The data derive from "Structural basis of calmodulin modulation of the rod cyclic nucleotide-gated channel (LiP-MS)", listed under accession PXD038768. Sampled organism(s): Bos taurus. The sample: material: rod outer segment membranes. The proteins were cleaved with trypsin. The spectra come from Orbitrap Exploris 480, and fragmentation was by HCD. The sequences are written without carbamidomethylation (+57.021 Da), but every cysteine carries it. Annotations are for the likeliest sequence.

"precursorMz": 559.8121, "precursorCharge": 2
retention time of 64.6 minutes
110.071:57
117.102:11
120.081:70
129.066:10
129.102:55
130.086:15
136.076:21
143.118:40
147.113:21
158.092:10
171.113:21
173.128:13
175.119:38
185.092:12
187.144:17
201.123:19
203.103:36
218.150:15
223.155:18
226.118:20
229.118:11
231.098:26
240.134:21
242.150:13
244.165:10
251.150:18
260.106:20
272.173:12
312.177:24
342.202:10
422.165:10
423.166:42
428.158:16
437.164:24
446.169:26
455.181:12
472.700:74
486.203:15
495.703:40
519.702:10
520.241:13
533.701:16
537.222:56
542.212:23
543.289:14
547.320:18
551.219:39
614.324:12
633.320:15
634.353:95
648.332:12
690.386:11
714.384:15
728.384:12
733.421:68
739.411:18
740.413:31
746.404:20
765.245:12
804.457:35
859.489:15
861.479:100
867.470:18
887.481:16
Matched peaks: 175.119 -> y1 +R; 547.320 -> y5; 634.353 -> y6 +S; 733.421 -> y7 +V; 804.457 -> y8 +A; 861.479 -> y9 +G; 158.092 -> y1-NH3; 240.134 -> b3-H2O; 242.150 -> internal LGA
Match: GSLGAVSSALTR
Conf.: 0.99
PTMs: none; Molecular formula: C46H83N15O17; Calculated monoisotopic mass: 1117.6091 Da; Precursor error: +0.5 ppm; Cleavages seen: 6 of 11; Peptide ends: one end was not made by the enzyme